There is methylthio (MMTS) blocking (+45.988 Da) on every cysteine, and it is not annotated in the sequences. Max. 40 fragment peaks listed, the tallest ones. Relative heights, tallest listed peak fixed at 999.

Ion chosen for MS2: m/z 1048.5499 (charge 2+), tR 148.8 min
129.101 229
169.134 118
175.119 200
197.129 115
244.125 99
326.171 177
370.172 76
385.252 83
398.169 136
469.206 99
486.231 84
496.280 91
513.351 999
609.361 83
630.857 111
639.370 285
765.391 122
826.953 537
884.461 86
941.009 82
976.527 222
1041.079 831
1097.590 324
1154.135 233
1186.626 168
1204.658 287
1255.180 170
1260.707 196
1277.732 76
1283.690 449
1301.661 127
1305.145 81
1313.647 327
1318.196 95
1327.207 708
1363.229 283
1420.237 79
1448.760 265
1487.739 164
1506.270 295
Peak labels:
mz,ion
1186.626,y11
1301.661,y12 +D
1487.739,y13 +W
197.129,b2 +PV
326.171,b3 +E
496.280,b5 +LG
609.361,b6 +L
129.101,y1-H2O
169.134,a2
Leading candidate: PVELGLWDGPLSLSEVEQK
Match confidence: good
Competing matches: none
Modifications: none
Share of listed intensity explained: 14%
Bonds covered: 6 of 18
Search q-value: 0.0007
Organism: Gallus gallus
Order not shown by the fragments: P1-V2, L4-G5, G9-K19

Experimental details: Taxon: Gallus gallus. Recorded for this sample: strain: specific-pathogen-free White Leghorn; material: spleen; time: 4 days post-infection. The protease used was trypsin. The peptides were measured on Q Exactive.